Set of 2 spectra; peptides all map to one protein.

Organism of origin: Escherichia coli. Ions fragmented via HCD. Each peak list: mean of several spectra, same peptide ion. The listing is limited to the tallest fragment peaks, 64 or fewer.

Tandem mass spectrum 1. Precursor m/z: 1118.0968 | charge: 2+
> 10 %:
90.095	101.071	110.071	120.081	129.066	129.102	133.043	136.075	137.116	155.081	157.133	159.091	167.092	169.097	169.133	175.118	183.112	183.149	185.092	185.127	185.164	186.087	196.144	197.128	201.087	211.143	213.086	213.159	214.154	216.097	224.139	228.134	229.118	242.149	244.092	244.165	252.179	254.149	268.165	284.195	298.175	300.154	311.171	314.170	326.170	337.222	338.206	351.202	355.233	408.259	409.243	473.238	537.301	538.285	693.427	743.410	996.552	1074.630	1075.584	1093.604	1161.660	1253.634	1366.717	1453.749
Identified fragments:
mz,ion
185.13,y1 +R(+10.01)
284.20,y2 +V
743.41,y6
996.55,y9 +PGV
1093.60,y10 +P
1253.63,y11 +C(+57.02)
1366.72,y12 +I
1453.75,y13 +S
242.15,b2 +QL
355.23,b3 +L
1075.58,y10-H2O
224.14,b2-H2O
337.22,b3-H2O
338.21,b3-NH3
408.26,b4-H2O
409.24,b4-NH3
537.30,b5-H2O
538.29,b5-NH3
101.07,a1
214.15,a2
254.15,PGV internal
300.15,AEV internal
314.17,LAE internal
351.20,PPGV internal
133.04,imm C(cam)
Candidate: QLLAEVQSIC(+57.02)PPGVTIMNVR(+10.01) (0.99)

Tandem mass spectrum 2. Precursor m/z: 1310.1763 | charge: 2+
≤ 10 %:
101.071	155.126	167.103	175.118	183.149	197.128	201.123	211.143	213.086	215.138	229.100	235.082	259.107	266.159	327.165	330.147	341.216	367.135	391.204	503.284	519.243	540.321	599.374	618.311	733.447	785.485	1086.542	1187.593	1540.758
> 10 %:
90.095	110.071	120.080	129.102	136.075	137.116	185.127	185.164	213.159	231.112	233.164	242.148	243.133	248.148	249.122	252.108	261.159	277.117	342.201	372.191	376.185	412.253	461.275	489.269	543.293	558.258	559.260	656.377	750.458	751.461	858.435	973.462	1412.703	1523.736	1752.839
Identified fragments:
mz,ion
185.13,y1 +R(+10.01)
242.15,y2 +G
341.22,y3 +V
412.25,y4 +A
543.29,y5 +M
656.38,y6 +I
858.44,y8 +SD
973.46,y9 +D
1086.54,y10 +L
1187.59,y11 +T
1412.70,y13 +PQ
1540.76,y14 +Q
1752.84,y16 +PD
213.16,b2 +IV
342.20,b3 +E
489.27,b4 +F
1523.74,y14-NH3
185.16,a2
461.28,a4
197.13,TL-H2O internal
213.09,PD internal
215.14,TL internal
233.16,FI-CO internal
243.13,IE internal
248.15,EK(+8.01)-H2O internal
249.12,EF-CO internal
259.11,EF-H2O internal
261.16,FI internal
266.16,EK(+8.01) internal
277.12,EF internal
327.17,PQT internal
376.19,VEF internal
519.24,EFIE internal
101.07,imm Q
120.08,imm F
Candidate: IVEFIEK(+8.01)PDQPQTLDSDIMAVGR(+10.01) (0.99)

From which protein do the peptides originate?
UTP--glucose-1-phosphate uridylyltransferase (galF, P0AAB6).

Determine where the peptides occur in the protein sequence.
QLLAEVQSICPPGVTIMNVR (84-103), IVEFIEKPDQPQTLDSDIMAVGR (192-214).

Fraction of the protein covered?
14%, that is 43 of 297 residues.